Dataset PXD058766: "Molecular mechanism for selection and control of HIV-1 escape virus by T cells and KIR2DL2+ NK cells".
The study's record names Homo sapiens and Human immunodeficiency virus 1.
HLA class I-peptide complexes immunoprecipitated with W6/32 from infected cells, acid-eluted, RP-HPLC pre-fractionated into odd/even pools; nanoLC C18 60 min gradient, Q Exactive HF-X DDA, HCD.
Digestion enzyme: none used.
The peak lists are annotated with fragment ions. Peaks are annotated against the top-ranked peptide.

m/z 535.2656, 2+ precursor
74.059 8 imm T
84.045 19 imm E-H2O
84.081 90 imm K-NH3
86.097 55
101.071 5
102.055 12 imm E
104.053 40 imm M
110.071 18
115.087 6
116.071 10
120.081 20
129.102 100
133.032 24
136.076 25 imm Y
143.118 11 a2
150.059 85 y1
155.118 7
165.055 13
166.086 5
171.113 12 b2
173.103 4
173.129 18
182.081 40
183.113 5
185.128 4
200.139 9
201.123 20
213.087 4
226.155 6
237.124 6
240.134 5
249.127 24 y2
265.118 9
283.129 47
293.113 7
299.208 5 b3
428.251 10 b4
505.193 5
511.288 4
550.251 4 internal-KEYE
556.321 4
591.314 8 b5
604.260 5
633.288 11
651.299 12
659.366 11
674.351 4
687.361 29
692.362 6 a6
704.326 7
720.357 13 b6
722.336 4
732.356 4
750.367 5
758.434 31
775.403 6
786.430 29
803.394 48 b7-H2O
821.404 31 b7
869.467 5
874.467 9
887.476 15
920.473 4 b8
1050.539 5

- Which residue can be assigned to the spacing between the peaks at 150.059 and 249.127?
  Spacing 99.068 -> valine (V), residue mass 99.068.

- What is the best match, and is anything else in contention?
  VAKEYETVM (99%)

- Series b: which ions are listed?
  b2, b3, b4, b5, b6, b7 and b8.

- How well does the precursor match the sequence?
  The calculated value is m/z 535.2654, and the resulting error is +0.5 ppm.

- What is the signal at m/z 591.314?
  m/z 591.314 is assigned as b5, that is, the first 5 residues (VAKEY), charge 1+.

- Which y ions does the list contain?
  y1 and y2.